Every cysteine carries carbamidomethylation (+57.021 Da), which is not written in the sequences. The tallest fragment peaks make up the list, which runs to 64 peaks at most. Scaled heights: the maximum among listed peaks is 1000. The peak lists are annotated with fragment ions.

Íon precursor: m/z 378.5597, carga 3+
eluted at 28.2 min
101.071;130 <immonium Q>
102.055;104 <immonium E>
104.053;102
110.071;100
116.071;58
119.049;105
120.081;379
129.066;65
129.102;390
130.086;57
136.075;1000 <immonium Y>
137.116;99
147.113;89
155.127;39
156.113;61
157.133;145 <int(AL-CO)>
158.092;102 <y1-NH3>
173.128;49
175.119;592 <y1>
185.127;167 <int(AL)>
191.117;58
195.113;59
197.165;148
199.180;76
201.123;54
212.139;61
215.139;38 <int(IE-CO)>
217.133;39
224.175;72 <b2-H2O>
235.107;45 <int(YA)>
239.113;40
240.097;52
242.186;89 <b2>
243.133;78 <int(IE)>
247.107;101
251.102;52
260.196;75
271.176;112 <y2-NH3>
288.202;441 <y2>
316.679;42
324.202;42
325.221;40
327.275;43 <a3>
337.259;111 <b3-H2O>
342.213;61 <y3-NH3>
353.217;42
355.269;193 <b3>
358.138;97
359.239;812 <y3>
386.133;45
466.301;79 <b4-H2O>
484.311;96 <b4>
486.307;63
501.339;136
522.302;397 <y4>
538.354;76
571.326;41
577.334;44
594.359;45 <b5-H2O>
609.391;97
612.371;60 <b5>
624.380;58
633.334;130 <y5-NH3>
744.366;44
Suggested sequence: KLIEQYALR
Probability correct: 0.99
Modified residues: none | Molecular formula: C52H88N14O14 | Calculated mass: 1132.6604 Da | Explained intensity: 61% | Bond coverage: 7 of 8 | Source protein: Gamma-taxilin (TXLNG, Q9NUQ3) | Location: 278-286 | Species: Homo sapiens | Stretches of unproven order: K1-L2

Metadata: The biological material was derived from Homo sapiens. Recorded for this sample: strain: HEK293; material: cells; extract: total proteome; method: SILAC labelling; fraction: 14. Protease: trypsin. Fragmentation method: HCD.